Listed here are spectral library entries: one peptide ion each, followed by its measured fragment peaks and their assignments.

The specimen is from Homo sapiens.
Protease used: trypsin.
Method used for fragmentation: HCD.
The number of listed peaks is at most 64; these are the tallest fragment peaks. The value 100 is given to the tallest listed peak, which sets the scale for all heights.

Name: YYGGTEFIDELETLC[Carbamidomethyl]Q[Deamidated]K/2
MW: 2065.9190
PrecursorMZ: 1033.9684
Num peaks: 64
119.050 7
120.081 7 Imm-F
129.103 7 y(1)-H2O
130.087 4 y(1)-NH3
136.076 100 Imm-Y
141.066 4
147.113 5 y(1)
192.102 4
198.088 13 int(GGT-H2O)
213.088 7
216.099 6 int(GGT)
221.093 7 int(YG)
231.095 5
239.151 4
240.134 5
245.078 6 int(DE)
254.118 6
257.162 7
258.145 12 y(2)-H2O
270.109 4
272.071 4
275.172 7
277.119 5 int(EF)
278.114 5 int(YGG)
290.081 9 int(C[Carbamidomethyl]Q[Deamidated])
299.140 70 a(2)
309.157 4
311.140 5
316.130 6
326.172 5
327.133 22 b(2)
339.134 4
358.164 6 int(IDE)
361.152 13
384.158 5 b(3)
418.177 11 y(3)-H2O
436.187 36 y(3)
445.173 5
463.184 4
472.184 5
474.199 9
479.194 7
487.207 4 int(DELE)
490.194 8
524.214 4 b(5)-H2O
549.271 18 y(4)
570.243 4
587.285 4
608.238 5
626.251 4
635.245 4
637.260 5
650.320 28 y(5)
653.258 6 b(6)-H2O
683.328 6
761.353 6 y(6)-H2O
779.362 15 y(6)
800.327 4 b(7)-H2O
892.447 14 y(7)
1003.479 5 y(8)-H2O
1021.490 10 y(8)
1136.517 27 y(9)
1249.603 15 y(10)
1396.674 9 y(11)
ID confidence: 99%

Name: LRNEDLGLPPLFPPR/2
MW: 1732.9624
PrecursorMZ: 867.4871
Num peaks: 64
101.071 7
110.071 8
119.083 6
120.081 14 Imm-F
136.076 7
157.109 8 y(1)-H2O
175.120 13 y(1)
183.150 13 int(LP-CO)
211.145 10 int(LP)
253.167 25 b(2)-NH3
255.146 8 y(2)-NH3
270.196 12 b(2)
272.172 7 y(2)
334.852 8
352.198 60 y(3)-NH3
369.224 43 y(3)
455.272 11
457.819 7
479.230 7
504.782 11 b(9)²⁺
508.068 7
513.285 20 b(4)
516.302 18 y(4)
611.291 15
628.305 100 b(5)
629.319 19
668.305 9
698.374 8
724.382 7 y(13)-NH3²⁺
729.384 9
741.410 11
781.398 13 b(7)-NH3
806.470 7 y(7)-NH3
807.454 8
822.828 8
823.483 74 y(7)
829.346 7
839.479 18
846.994 12
850.489 15
858.511 14
858.981 30 parent-NH3²⁺
883.518 12
884.312 7
894.502 15
904.113 10
911.491 41 b(8)
912.522 15
936.570 7 y(8)
993.589 30 y(9)
994.622 14
1106.670 84 y(10)
1107.660 38
1134.671 12
1218.720 23
1221.738 20
1337.789 13
1365.763 45 b(12)
1380.157 8
1448.146 7
1464.790 29 y(13)
1465.829 19
1577.944 11
1724.311 7
ID confidence: 99%

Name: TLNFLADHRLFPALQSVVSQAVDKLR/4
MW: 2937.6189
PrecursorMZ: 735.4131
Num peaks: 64
101.071 15 Imm-Q
104.053 6
110.071 10 Imm-H
120.081 30 Imm-F
129.102 36
136.075 13
143.117 8 int(AV-CO)
147.113 5
169.133 6
171.112 5 int(AV)
175.118 8 y(1)
187.108 4 int(SV)
187.143 100 a(2)
201.122 6
215.138 28 b(2)
216.097 5 int(QS)
226.118 11
228.133 7 int(LN)
234.123 12 int(NF-CO)
262.117 5 int(NF)
329.181 11 b(3)
375.202 5 int(LNF)
416.296 15 y(3)
458.761 9 y(8)²⁺
508.297 7 y(9)²⁺
531.322 10 y(4)
535.283 5
535.786 7
573.295 3
630.396 9 y(5)
641.838 3
701.428 20 y(6)
702.423 6
722.078 12 y(19)³⁺
748.906 9 b(13)²⁺
749.404 10 b(13)²⁺ 13C
762.406 6
784.098 5 y(21)³⁺
784.423 7
796.909 5
797.418 8
805.450 11 b(14)²⁺
805.950 20 y(15)²⁺
806.439 11
821.785 6 y(22)³⁺
822.133 9
829.501 9 y(7)
844.446 5
846.448 6
869.469 8 b(15)²⁺
869.959 8
870.824 11 y(23)³⁺
899.500 5 y(8)-NH3
903.481 6
903.978 13 b(16)-H2O²⁺
904.489 16 b(16)-NH3²⁺
908.834 20 y(24)³⁺
912.983 8 b(16)²⁺
916.518 41 y(8)
918.502 5
953.508 5 b(17)-H2O²⁺
1015.581 31 y(9)
1114.587 6
1201.666 9 y(11)
ID confidence: 99%

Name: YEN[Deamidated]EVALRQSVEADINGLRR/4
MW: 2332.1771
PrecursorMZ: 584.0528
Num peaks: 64
102.056 5 Imm-E
110.072 2
119.050 5
120.081 13
129.103 5
130.087 3
136.076 92 Imm-Y
141.066 2
147.044 4
147.113 5
158.093 7 y(1)-NH3
171.113 2 int(VA)
175.119 9 y(1)
183.150 2
186.088 13
201.124 5
202.087 9
217.082 4 int(EN[Deamidated]-CO)
220.097 2
229.134 2
240.098 4
245.077 5 int(EN[Deamidated])
251.168 3 y(4)²⁺
257.125 15
260.197 2
265.119 44 a(2)
293.113 14 b(2)
364.730 41 y(6)²⁺
370.209 3
457.763 10 y(8)²⁺
484.301 2 y(4)-NH3
518.286 4
522.284 2 y(9)²⁺
542.971 2 y(14)³⁺
566.654 6 y(15)³⁺
598.344 4 y(5)-NH3
599.675 23 y(16)³⁺
615.364 2 y(5)
626.828 3
627.309 3
627.822 3
631.372 4
636.689 3
637.357 2
642.689 26 y(17)³⁺
666.031 2
675.031 3
675.359 11
679.367 2 y(12)²⁺
681.032 100 y(18)³⁺
691.348 4
718.043 10
724.046 30 y(19)³⁺
730.445 5
748.905 2 y(13)-NH3²⁺
749.395 2
801.473 16
805.440 3 y(14)-NH3²⁺
840.959 4 y(15)-NH3²⁺
890.505 2 y(16)-NH3²⁺
914.557 10
933.983 2
985.592 8
1313.636 5
ID confidence: 90%
Could also be: YENEVALRQ[Deamidated]SVEADINGLRR [5%]

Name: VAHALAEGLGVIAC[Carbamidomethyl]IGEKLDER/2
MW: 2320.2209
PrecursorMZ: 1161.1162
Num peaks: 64
120.080 11
129.102 17
175.119 21 y(1)
209.103 34 int(AH)
212.103 9
216.098 6
237.098 6
242.150 9
260.106 13
276.134 26
280.140 10 int(AHA)
290.161 10 b(3)-H2O
304.161 67 y(2)
308.136 14
308.171 100 b(3)
322.187 7 int(HAL)
351.213 12 a(4)
379.208 83 b(4)
393.224 19 int(AHAL)
419.190 10 y(3)
464.262 11
464.298 19 a(5)
492.292 56 b(5)
522.267 11
532.271 8 y(4)
535.236 7
563.329 33 b(6)
579.288 6
660.367 15 y(5)
664.379 8 a(7)
692.372 28 b(7)
749.393 24 b(8)
846.430 15 y(7)
862.478 16 b(9)
919.501 20 b(10)
959.522 11 y(8)
1007.541 7 y(19)²⁺
1018.567 13 b(11)
1076.075 8
1092.620 7
1119.553 8 y(9)
1129.598 11
1156.612 7
1190.586 25 y(10)
1303.664 25 y(11)
1366.694 10
1367.180 19
1402.727 8 y(12)
1459.754 51 y(13)
1473.268 6
1526.805 8
1530.891 9
1572.832 13 y(14)
1600.921 7
1602.902 7
1629.856 30 y(15)
1630.859 33 y(15) 13C
1740.919 6
1741.908 8
1758.903 26 y(16)
1760.931 9
1829.937 31 y(17)
1848.006 7
1943.025 15 y(18)
ID confidence: 99%